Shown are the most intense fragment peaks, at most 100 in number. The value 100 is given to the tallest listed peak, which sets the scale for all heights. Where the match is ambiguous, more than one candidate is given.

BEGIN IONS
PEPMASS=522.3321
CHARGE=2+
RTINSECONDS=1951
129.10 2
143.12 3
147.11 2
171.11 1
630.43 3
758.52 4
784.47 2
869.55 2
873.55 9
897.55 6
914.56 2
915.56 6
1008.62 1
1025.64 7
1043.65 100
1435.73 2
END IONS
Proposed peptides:
- GLDKTRLLK, 99%
Elemental formula: C46H86N14O13; Calculated mass: 1042.6499 Da; Intensity explained: 88%; Backbone bonds with an ion: 5 of 8; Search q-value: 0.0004; Taxon: Homo sapiens; Precursor neutral mass: 1042.650 Da; Order not shown by the fragments: G1-L2, T5-L7
Matched peaks:
| m/z | ion |
|---|---|
| 147.11 | y1 |
| 630.43 | y5 |
| 758.52 | y6 |
| 873.55 | y7 |
| 171.11 | b2 |
| 784.47 | b7 |
| 897.55 | b8 |
| 129.10 | y1-H2O |
| 143.12 | a2 |
| 869.55 | a8 |
| 1043.65 | precursor |

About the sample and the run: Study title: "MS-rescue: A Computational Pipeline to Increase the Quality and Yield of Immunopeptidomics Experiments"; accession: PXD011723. The sample comes from Homo sapiens. Immunopeptidomics of the Jurkat T-cell leukemia line, in which HLA class I peptides were isolated after cell lysis with different detergents at concentrations above or below their critical micelle concentration. The data serve to test a computational pipeline that refines peptide-spectrum assignment using the HLA allele binding specificities of the cell line. Sample details: strain: Jurkat; material: cells; health: T-cell acute lymphoblastic leukemia; treatment: lysis with sodium deoxycholate; dose: 0.25% (w/v); extract: HLA class I immunoprecipitation (W6/32); fraction: pooled even fractions. Enzyme: none (no digestion step). MS/MS acquired on Orbitrap Fusion Lumos.